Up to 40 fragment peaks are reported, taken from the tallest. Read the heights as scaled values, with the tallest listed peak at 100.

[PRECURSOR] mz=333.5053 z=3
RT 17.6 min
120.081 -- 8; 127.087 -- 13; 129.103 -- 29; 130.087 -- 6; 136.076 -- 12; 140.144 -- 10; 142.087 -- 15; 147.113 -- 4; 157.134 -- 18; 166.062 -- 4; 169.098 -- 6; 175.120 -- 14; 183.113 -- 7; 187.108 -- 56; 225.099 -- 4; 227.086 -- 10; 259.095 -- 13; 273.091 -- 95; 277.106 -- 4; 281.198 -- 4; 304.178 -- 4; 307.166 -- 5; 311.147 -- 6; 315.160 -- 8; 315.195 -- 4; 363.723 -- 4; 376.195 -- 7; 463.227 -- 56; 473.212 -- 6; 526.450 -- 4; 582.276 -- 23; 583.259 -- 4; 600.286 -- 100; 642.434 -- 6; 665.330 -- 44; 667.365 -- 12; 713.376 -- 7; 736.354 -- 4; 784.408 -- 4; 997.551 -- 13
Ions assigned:
m/z 175.12: y1
m/z 376.20: y3
m/z 463.23: y4
m/z 600.29: y5
m/z 713.38: y6
m/z 784.41: y7
m/z 582.28: y5-H2O
m/z 583.26: y5-NH3
m/z 187.11: a2
m/z 225.10: int(HS)
Shortlist:
- DVAIHSNSR [0.99]
PTMs: none
Mass error: -0.0 ppm
Matched intensity: 42%
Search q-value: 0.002
From protein: BCAS3 microtubule associated cell migration factor (BCAS3, Q9H6U6)
Protein positions: 302-310
Species: Homo sapiens
Measured neutral mass: 997.494 Da

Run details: Organism of origin: Homo sapiens. Keep in mind that nobody digested this sample with a protease before measuring it. Instrument = orbitrap.